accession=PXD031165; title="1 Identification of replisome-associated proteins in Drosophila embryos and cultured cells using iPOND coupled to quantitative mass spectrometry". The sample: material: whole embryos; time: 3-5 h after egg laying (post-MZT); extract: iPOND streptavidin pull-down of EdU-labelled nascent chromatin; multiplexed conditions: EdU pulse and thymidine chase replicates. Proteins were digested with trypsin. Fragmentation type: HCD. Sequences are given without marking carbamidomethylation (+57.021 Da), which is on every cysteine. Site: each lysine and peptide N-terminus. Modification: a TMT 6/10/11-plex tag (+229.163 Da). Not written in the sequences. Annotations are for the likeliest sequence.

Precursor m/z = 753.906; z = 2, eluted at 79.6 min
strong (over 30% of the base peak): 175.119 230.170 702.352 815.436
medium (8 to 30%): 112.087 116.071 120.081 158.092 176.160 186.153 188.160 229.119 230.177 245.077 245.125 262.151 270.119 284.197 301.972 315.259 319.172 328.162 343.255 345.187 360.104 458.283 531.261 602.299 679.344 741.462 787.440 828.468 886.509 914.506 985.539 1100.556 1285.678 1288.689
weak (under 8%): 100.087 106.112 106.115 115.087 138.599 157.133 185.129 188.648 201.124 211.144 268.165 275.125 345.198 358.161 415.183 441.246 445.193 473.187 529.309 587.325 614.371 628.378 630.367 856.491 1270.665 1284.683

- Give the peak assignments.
  230.170 -> cleaved tag; 702.352 -> b4; 175.119 -> y1; 815.436 -> b5; 985.539 -> b7; 741.462 -> y7-CH4SO; 458.283 -> b2; 158.092 -> y1-NH3; 914.506 -> b6; 245.125 -> y2-NH3; 315.259 -> a1; 360.104 -> internal DED; 343.255 -> b1; 262.151 -> y2; 886.509 -> a6; 245.077 -> internal DE; 1100.556 -> y10-CH4SO; 284.197 -> internal IVA; 112.087 -> Imm-R-NH3; 345.187 -> y3-CH4SO; 787.440 -> a5; 229.119 -> internal DI; 529.309 -> y5-CH4SO; 358.161 -> internal EDI; 185.129 -> internal AL; 856.491 -> y8-CH4SO; 628.378 -> y6-CH4SO; 587.325 -> b3; 157.133 -> internal AL-CO; 201.124 -> internal DI-CO; 473.187 -> internal DEDI

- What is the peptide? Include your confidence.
  LDEDIVALM[Oxidation]SR
Match probability: 99%